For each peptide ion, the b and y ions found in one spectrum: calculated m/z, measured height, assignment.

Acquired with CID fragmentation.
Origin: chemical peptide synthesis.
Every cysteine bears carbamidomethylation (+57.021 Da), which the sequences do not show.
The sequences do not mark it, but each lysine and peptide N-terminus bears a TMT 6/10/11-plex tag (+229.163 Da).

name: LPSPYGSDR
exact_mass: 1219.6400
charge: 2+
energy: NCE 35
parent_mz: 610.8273
peaks:
  - {productMz: 175.119, abundance: 30, assignment: "y1"}
  - {productMz: 343.254, abundance: 370, assignment: "b1"}
  - {productMz: 434.199, abundance: 10, assignment: "y4"}
  - {productMz: 440.307, abundance: 10, assignment: "b2"}
  - {productMz: 527.339, abundance: 80, assignment: "b3"}
  - {productMz: 694.315, abundance: 50, assignment: "y6"}
  - {productMz: 781.348, abundance: 30, assignment: "y7"}
  - {productMz: 787.455, abundance: 70, assignment: "b5"}
  - {productMz: 844.477, abundance: 40, assignment: "b6"}
  - {productMz: 878.400, abundance: 999, assignment: "y8"}
  - {productMz: 931.509, abundance: 20, assignment: "b7"}
  - {productMz: 1046.536, abundance: 210, assignment: "b8"}

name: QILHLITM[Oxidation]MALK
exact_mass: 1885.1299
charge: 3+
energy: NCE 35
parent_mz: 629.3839
peaks:
  - {productMz: 346.222, abundance: 50, assignment: "y4++"}
  - {productMz: 358.229, abundance: 25, assignment: "b1"}
  - {productMz: 361.232, abundance: 749, assignment: "b4++"}
  - {productMz: 376.276, abundance: 999, assignment: "y1"}
  - {productMz: 417.774, abundance: 824, assignment: "b5++"}
  - {productMz: 419.740, abundance: 75, assignment: "y5++"}
  - {productMz: 470.264, abundance: 125, assignment: "y6++"}
  - {productMz: 471.313, abundance: 125, assignment: "b2"}
  - {productMz: 474.316, abundance: 524, assignment: "b6++"}
  - {productMz: 489.360, abundance: 849, assignment: "y2"}
  - {productMz: 524.839, abundance: 624, assignment: "b7++"}
  - {productMz: 526.806, abundance: 125, assignment: "y7++"}
  - {productMz: 560.397, abundance: 674, assignment: "y3"}
  - {productMz: 583.348, abundance: 175, assignment: "y8++"}
  - {productMz: 584.397, abundance: 475, assignment: "b3"}
  - {productMz: 598.357, abundance: 350, assignment: "b8++"}
  - {productMz: 651.877, abundance: 75, assignment: "y9++"}
  - {productMz: 663.877, abundance: 924, assignment: "b9++"}
  - {productMz: 691.437, abundance: 100, assignment: "y4"}
  - {productMz: 699.396, abundance: 974, assignment: "b10++"}
  - {productMz: 708.419, abundance: 200, assignment: "y10++"}
  - {productMz: 721.456, abundance: 325, assignment: "b4"}
  - {productMz: 755.938, abundance: 524, assignment: "b11++"}
  - {productMz: 764.961, abundance: 75, assignment: "y11++"}
  - {productMz: 834.540, abundance: 125, assignment: "b5"}
  - {productMz: 838.473, abundance: 275, assignment: "y5"}
  - {productMz: 939.520, abundance: 425, assignment: "y6"}
  - {productMz: 947.624, abundance: 200, assignment: "b6"}
  - {productMz: 1048.672, abundance: 50, assignment: "b7"}
  - {productMz: 1052.604, abundance: 75, assignment: "y7"}

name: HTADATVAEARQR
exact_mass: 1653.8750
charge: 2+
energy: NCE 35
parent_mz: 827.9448
peaks:
  - {productMz: 303.178, abundance: 33, assignment: "y2"}
  - {productMz: 367.229, abundance: 65, assignment: "b1"}
  - {productMz: 468.277, abundance: 131, assignment: "b2"}
  - {productMz: 498.769, abundance: 16, assignment: "b8++"}
  - {productMz: 501.278, abundance: 49, assignment: "y9++"}
  - {productMz: 530.316, abundance: 131, assignment: "y4"}
  - {productMz: 539.314, abundance: 98, assignment: "b3"}
  - {productMz: 563.291, abundance: 33, assignment: "b9++"}
  - {productMz: 598.809, abundance: 33, assignment: "b10++"}
  - {productMz: 644.834, abundance: 65, assignment: "y12++"}
  - {productMz: 654.341, abundance: 999, assignment: "b4"}
  - {productMz: 676.860, abundance: 82, assignment: "b11++"}
  - {productMz: 725.378, abundance: 213, assignment: "b5"}
  - {productMz: 730.395, abundance: 197, assignment: "y6"}
  - {productMz: 740.889, abundance: 295, assignment: "b12++"}
  - {productMz: 925.494, abundance: 33, assignment: "b7"}
  - {productMz: 930.512, abundance: 33, assignment: "y8"}
  - {productMz: 1001.549, abundance: 426, assignment: "y9"}
  - {productMz: 1125.574, abundance: 147, assignment: "b9"}
  - {productMz: 1187.613, abundance: 16, assignment: "y11"}
  - {productMz: 1196.611, abundance: 16, assignment: "b10"}
  - {productMz: 1288.660, abundance: 49, assignment: "y12"}
  - {productMz: 1352.712, abundance: 33, assignment: "b11"}
  - {productMz: 1480.771, abundance: 49, assignment: "b12"}

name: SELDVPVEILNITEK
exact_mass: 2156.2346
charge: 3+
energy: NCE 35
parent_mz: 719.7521
peaks:
  - {productMz: 376.276, abundance: 255, assignment: "y1"}
  - {productMz: 473.792, abundance: 21, assignment: "y6++"}
  - {productMz: 505.318, abundance: 255, assignment: "y2"}
  - {productMz: 530.334, abundance: 11, assignment: "y7++"}
  - {productMz: 559.329, abundance: 11, assignment: "b3"}
  - {productMz: 594.855, abundance: 11, assignment: "y8++"}
  - {productMz: 606.366, abundance: 999, assignment: "y3"}
  - {productMz: 674.356, abundance: 43, assignment: "b4"}
  - {productMz: 692.916, abundance: 53, assignment: "y10++"}
  - {productMz: 773.424, abundance: 308, assignment: "b5"}
  - {productMz: 799.964, abundance: 21, assignment: "y12++"}
  - {productMz: 833.493, abundance: 159, assignment: "y5"}
  - {productMz: 946.577, abundance: 21, assignment: "y6"}
  - {productMz: 969.545, abundance: 32, assignment: "b7"}
  - {productMz: 1098.588, abundance: 106, assignment: "b8"}
  - {productMz: 1211.672, abundance: 43, assignment: "b9"}
  - {productMz: 1324.756, abundance: 21, assignment: "b10"}

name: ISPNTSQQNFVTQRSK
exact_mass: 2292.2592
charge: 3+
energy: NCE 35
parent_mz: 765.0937
peaks:
  - {productMz: 343.254, abundance: 156, assignment: "b1"}
  - {productMz: 376.276, abundance: 169, assignment: "y1"}
  - {productMz: 424.761, abundance: 24, assignment: "y5++"}
  - {productMz: 430.286, abundance: 180, assignment: "b2"}
  - {productMz: 463.308, abundance: 96, assignment: "y2"}
  - {productMz: 474.295, abundance: 36, assignment: "y6++"}
  - {productMz: 547.830, abundance: 96, assignment: "y7++"}
  - {productMz: 604.851, abundance: 72, assignment: "y8++"}
  - {productMz: 619.409, abundance: 72, assignment: "y3"}
  - {productMz: 641.382, abundance: 84, assignment: "b4"}
  - {productMz: 668.880, abundance: 84, assignment: "y9++"}
  - {productMz: 732.910, abundance: 626, assignment: "y10++"}
  - {productMz: 742.430, abundance: 193, assignment: "b5"}
  - {productMz: 747.467, abundance: 301, assignment: "y4"}
  - {productMz: 776.426, abundance: 36, assignment: "y11++"}
  - {productMz: 826.950, abundance: 48, assignment: "y12++"}
  - {productMz: 829.462, abundance: 72, assignment: "b6"}
  - {productMz: 848.515, abundance: 108, assignment: "y5"}
  - {productMz: 883.971, abundance: 48, assignment: "y13++"}
  - {productMz: 915.987, abundance: 48, assignment: "b14++"}
  - {productMz: 932.497, abundance: 698, assignment: "y14++"}
  - {productMz: 947.584, abundance: 72, assignment: "y6"}
  - {productMz: 957.520, abundance: 84, assignment: "b7"}
  - {productMz: 959.503, abundance: 193, assignment: "b15++"}
  - {productMz: 976.013, abundance: 999, assignment: "y15++"}
  - {productMz: 1085.579, abundance: 48, assignment: "b8"}
  - {productMz: 1094.652, abundance: 36, assignment: "y7"}
  - {productMz: 1199.622, abundance: 48, assignment: "b9"}
  - {productMz: 1208.695, abundance: 48, assignment: "y8"}
  - {productMz: 1336.753, abundance: 24, assignment: "y9"}
  - {productMz: 1346.690, abundance: 12, assignment: "b10"}
  - {productMz: 1445.759, abundance: 12, assignment: "b11"}
  - {productMz: 1464.812, abundance: 12, assignment: "y10"}
  - {productMz: 1551.844, abundance: 12, assignment: "y11"}

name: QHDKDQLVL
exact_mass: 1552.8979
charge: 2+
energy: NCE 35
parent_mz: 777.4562
peaks:
  - {productMz: 358.229, abundance: 60, assignment: "b1"}
  - {productMz: 472.803, abundance: 20, assignment: "y6++"}
  - {productMz: 484.290, abundance: 40, assignment: "b4++"}
  - {productMz: 495.288, abundance: 30, assignment: "b2"}
  - {productMz: 541.803, abundance: 599, assignment: "b5++"}
  - {productMz: 598.845, abundance: 10, assignment: "y8++"}
  - {productMz: 605.833, abundance: 280, assignment: "b6++"}
  - {productMz: 610.315, abundance: 290, assignment: "b3"}
  - {productMz: 662.375, abundance: 519, assignment: "b7++"}
  - {productMz: 711.909, abundance: 999, assignment: "b8++"}
  - {productMz: 944.598, abundance: 210, assignment: "y6"}
  - {productMz: 1059.625, abundance: 40, assignment: "y7"}
  - {productMz: 1082.599, abundance: 50, assignment: "b5"}
  - {productMz: 1196.684, abundance: 60, assignment: "y8"}

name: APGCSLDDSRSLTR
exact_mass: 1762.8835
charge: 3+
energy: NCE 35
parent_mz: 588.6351
peaks:
  - {productMz: 175.119, abundance: 30, assignment: "y1"}
  - {productMz: 276.167, abundance: 10, assignment: "y2"}
  - {productMz: 301.207, abundance: 110, assignment: "b1"}
  - {productMz: 360.212, abundance: 999, assignment: "y6++"}
  - {productMz: 389.251, abundance: 20, assignment: "y3"}
  - {productMz: 417.725, abundance: 350, assignment: "y7++"}
  - {productMz: 455.282, abundance: 30, assignment: "b3"}
  - {productMz: 475.239, abundance: 10, assignment: "y8++"}
  - {productMz: 476.283, abundance: 100, assignment: "y4"}
  - {productMz: 575.297, abundance: 50, assignment: "y10++"}
  - {productMz: 615.312, abundance: 60, assignment: "b4"}
  - {productMz: 644.811, abundance: 50, assignment: "b10++"}
  - {productMz: 688.327, abundance: 20, assignment: "b11++"}
  - {productMz: 702.344, abundance: 100, assignment: "b5"}
  - {productMz: 719.416, abundance: 20, assignment: "y6"}
  - {productMz: 732.349, abundance: 390, assignment: "y13++"}
  - {productMz: 744.869, abundance: 80, assignment: "b12++"}
  - {productMz: 795.393, abundance: 180, assignment: "b13++"}
  - {productMz: 815.428, abundance: 20, assignment: "b6"}
  - {productMz: 834.443, abundance: 20, assignment: "y7"}
  - {productMz: 930.455, abundance: 130, assignment: "b7"}
  - {productMz: 1045.482, abundance: 240, assignment: "b8"}